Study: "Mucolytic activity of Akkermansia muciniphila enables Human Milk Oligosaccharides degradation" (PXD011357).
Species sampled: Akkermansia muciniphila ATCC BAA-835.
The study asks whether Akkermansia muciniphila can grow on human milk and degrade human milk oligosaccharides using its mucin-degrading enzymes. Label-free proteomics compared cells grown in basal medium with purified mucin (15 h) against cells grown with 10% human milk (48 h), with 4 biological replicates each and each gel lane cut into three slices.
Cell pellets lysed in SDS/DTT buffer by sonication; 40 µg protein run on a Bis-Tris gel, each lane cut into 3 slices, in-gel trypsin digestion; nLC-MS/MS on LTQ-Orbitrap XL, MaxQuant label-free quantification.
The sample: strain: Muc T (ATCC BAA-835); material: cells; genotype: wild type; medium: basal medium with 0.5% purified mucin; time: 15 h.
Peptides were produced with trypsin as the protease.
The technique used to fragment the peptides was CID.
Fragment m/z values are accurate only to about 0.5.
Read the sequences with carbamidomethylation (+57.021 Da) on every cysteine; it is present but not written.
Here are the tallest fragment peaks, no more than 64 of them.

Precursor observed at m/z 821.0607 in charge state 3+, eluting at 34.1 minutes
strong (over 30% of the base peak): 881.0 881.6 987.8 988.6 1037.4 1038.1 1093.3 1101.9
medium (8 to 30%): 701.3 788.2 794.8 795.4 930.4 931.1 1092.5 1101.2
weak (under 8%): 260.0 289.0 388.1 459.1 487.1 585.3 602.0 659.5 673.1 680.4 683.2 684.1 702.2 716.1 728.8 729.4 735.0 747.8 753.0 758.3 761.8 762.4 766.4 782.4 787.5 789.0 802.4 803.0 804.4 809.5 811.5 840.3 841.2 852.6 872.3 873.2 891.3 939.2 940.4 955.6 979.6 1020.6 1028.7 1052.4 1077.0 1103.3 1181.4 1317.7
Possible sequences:
- VCQVDVGDGTLHQIVCGAQNYK (prob. 99%)
Modified residues: only the fixed ones | Calculated mass: 2460.1526 Da | Precursor mass error: +3.1 ppm | Bond coverage: 14 of 21 | Protein's organism: Akkermansia muciniphila | Observed mass: 2460.160 Da
Annotated peaks: y20^2 at 1101.9, y16^2 at 881.0, y18^2 at 987.8, y19^2 at 1037.4, y21^3 at 788.2, b9 at 930.4, b6 at 701.3, y14^2 at 794.8, y20-H2O^2 at 1092.5, b3 at 388.1, y7 at 840.3, b4 at 487.1, b14^2 at 761.8, b8 at 873.2, b2 at 260.0, b6 13C at 702.2, y11^2 at 659.5, y6 at 680.4, b18^2 at 955.6, b6-H2O at 683.2, y9 at 1052.4, b16^2 at 891.3, b15^2 at 811.5, b7 at 758.3, y7 13C at 841.2, y11 at 1317.7